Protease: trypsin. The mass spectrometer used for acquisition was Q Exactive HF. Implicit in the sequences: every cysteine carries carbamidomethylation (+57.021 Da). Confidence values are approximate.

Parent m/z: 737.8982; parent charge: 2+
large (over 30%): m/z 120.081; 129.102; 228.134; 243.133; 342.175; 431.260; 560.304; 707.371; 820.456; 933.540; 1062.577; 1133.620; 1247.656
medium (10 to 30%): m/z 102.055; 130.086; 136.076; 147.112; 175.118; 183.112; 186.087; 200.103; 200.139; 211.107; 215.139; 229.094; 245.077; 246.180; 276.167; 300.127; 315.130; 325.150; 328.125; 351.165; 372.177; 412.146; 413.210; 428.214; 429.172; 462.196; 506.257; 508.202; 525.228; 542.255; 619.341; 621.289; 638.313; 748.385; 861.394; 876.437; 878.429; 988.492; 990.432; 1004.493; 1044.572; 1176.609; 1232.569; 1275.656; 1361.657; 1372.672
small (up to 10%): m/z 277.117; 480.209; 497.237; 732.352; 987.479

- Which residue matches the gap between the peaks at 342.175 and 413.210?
  Difference 71.035, in line with alanine (A) (residue mass 71.037).

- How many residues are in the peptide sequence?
  A total of 13 residues.

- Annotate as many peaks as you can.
  y(6) 707.37, y(7) 820.46, y(8) 933.54, b(2) 228.13, y(9) 1062.58, y(4) 431.26, imm(F) 120.08, y(5) 560.30, y(11) 1247.66, y(1)-H2O 129.10, y(10) 1133.62, b(3) 342.18, internal EL 243.13, internal NA 186.09, y(1) 147.11, internal NAE 315.13, b(2)-NH3 211.11, internal EL-CO 215.14, internal NN 229.09, b(5)-NH3 525.23, b(3)-NH3 325.15, y(2) 246.18, internal NNA 300.13, b(4) 413.21, a(2) 200.14, internal FEGQ 462.20, b(5) 542.26, y(9)-H2O 1044.57, y(1)-NH3 130.09, internal NAEL 428.21, b(6)-NH3 638.31, internal NNAE 429.17, imm(E) 102.06, internal FE 277.12

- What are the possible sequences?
  LNNAELLFEGQVK
Reliability: almost certain
Not ruled out: n/a

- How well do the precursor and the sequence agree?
  The deviation from the calculated m/z of 737.8986 is -0.6 ppm.

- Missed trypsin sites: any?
  No site was missed.

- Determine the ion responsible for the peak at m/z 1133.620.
  The ion y(10) gives the peak at m/z 1133.620; it corresponds to the last 10 residues (AELLFEGQVK), charge 1+.